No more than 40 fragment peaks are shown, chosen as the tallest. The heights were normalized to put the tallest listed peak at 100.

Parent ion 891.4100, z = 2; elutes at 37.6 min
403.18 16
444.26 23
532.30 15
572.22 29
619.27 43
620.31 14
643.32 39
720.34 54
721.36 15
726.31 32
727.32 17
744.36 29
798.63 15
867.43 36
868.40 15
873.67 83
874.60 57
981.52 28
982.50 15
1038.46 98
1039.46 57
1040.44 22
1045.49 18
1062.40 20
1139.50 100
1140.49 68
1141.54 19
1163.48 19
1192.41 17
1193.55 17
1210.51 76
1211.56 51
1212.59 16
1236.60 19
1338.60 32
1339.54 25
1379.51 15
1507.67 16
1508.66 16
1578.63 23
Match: VSDAAQATGNFTSEQAGK - fairly high
Precursor mass error: -9.7 ppm | Share of listed intensity explained: 80% | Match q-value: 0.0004 | From protein: Stress response regulator gls24 homolog (NCTC8181_02143, A0A0H1V561) | Protein's organism: Streptococcus agalactiae | Measured neutral mass: 1780.805 Da | Order not fixed by the main ion series: V1-S2, D3-A5, G17-K18
Fragment annotation: 403.18 -> y4; 532.30 -> y5; 619.27 -> y6; 720.34 -> y7; 867.43 -> y8; 981.52 -> y9; 1038.46 -> y10; 1139.50 -> y11; 1210.51 -> y12; 1338.60 -> y13; 798.63 -> y16++; 444.26 -> b5; 572.22 -> b6; 643.32 -> b7; 744.36 -> b8; 1062.40 -> b11; 1163.48 -> b12; 1379.51 -> b14; 1507.67 -> b15; 1578.63 -> b16; 726.31 -> b8-H2O; 1045.49 -> b11-NH3; 620.31 -> y6 M+1; 721.36 -> y7 M+1; 868.40 -> y8 M+1; 982.50 -> y9 M+1; 1039.46 -> y10 M+1; 1140.49 -> y11 M+1; 1211.56 -> y12 M+1; 1339.54 -> y13 M+1; 1508.66 -> b15 M+1

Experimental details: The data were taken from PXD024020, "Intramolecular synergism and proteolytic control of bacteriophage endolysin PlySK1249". Species listed for the study: Streptococcus agalactiae FSL S3-026 and Streptococcus dysgalactiae subsp. equisimilis SK1249. Proteins were proteolysed with trypsin. Fragments were measured at unit resolution, so match them within 0.5 m/z.